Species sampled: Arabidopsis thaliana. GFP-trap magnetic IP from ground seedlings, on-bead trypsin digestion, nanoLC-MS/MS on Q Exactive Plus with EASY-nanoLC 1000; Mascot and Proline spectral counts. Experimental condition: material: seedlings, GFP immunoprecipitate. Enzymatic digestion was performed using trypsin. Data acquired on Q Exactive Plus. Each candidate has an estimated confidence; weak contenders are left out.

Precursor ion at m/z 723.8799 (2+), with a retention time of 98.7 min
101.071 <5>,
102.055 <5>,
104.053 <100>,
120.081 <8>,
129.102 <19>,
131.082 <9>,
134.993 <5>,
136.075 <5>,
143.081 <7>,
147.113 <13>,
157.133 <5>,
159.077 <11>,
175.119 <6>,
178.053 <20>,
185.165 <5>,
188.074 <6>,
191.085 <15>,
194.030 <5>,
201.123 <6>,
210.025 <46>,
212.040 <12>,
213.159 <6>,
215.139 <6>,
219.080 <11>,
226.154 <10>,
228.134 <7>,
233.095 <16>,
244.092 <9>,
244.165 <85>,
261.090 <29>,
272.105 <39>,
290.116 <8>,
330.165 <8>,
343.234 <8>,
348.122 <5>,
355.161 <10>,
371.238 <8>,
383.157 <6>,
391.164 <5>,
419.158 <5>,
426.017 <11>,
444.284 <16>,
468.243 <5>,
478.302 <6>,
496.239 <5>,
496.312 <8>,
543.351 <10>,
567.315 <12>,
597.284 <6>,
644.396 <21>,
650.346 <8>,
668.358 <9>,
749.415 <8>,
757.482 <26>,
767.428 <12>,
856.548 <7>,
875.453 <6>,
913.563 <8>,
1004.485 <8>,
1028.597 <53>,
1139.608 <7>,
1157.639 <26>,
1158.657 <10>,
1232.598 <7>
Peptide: ITDLESQVSEAVR
Match confidence: low, 60%
Measured neutral mass: 1445.745 Da
Peak assignments:
175.119,y(1)
875.453,y(8)
1004.485,y(9)
1232.598,y(11)
215.139,b(2)
330.165,b(3)
101.071,immonium Q
102.055,immonium E